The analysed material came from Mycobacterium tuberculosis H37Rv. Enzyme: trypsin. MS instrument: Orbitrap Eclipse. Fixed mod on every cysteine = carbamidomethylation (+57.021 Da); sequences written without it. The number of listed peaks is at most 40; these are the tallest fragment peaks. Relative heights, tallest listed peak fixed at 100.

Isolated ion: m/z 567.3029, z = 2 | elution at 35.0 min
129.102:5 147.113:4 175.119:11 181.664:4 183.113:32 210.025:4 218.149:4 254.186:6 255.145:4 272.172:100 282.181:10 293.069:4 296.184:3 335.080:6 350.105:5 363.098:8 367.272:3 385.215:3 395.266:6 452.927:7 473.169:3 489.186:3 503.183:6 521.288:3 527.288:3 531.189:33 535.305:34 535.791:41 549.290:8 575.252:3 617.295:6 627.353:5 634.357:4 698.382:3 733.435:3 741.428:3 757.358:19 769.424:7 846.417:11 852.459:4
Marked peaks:
y1 147.113
y2 218.149
y7 733.435
b5 627.353
b6 698.382
b7 769.424
b7^2 385.215
y1-H2O 129.102
b8-CH4SO 852.459
a7 741.428
precursor-CH4SO^2 535.305
Assignment: RDEIIAAM[+15.9949]AK [90%]
Modified residues: oxidation on M8 | Elemental formula: C47H84N14O16S | Calculated mass: 1132.5910 Da | Precursor mass error: +0.2 ppm | Explained intensity: 17% | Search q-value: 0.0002 | Source protein: Probable fatty acid synthase Fas (Fatty acid synthetase) (fas, P95029) | Location: 713-722 | Taxon: Mycobacterium tuberculosis | Precursor neutral mass: 1132.591 Da | Order not fixed by the main ion series: R1-E3